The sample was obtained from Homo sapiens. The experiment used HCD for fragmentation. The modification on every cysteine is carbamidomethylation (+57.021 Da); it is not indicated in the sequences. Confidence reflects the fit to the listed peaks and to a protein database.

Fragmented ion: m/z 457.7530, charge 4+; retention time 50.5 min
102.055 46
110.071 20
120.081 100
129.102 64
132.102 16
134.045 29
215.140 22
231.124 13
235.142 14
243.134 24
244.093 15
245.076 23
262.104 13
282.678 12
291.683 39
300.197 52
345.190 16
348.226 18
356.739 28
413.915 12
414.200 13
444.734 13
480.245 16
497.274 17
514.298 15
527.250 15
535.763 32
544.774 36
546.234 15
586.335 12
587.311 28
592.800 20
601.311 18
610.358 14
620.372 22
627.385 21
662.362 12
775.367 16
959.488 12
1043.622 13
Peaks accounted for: 134.045 y1 +D | 262.104 y2 +Q | 546.234 y4 +HF | 775.367 y6 +TK | 444.734 y7^2 +L | 959.488 y8 +A | 480.245 y8^2 | 544.774 y9^2 +E | 601.311 y10^2 +L | 129.102 b2^2 +KK | 514.298 b4 +QE | 627.385 b5 +L | 244.093 y2-H2O | 245.076 y2-NH3 | 535.763 y9-H2O^2 | 592.800 y10-NH3^2 | 497.274 b4-NH3 | 610.358 b5-NH3 | 215.140 internal LT | 243.134 internal EL | 102.055 immonium E | 110.071 immonium H | 120.081 immonium F
Potential peptides:
1. KKQELLEALTKHFQD, confident
Modified residues: none; Mass error: -3.4 ppm; Explained intensity: 64%; Bond coverage: 10 of 14; Source protein: X-ray repair cross-complementing protein 6 (XRCC6, P12956); Organism: Homo sapiens; Measured neutral mass: 1826.983 Da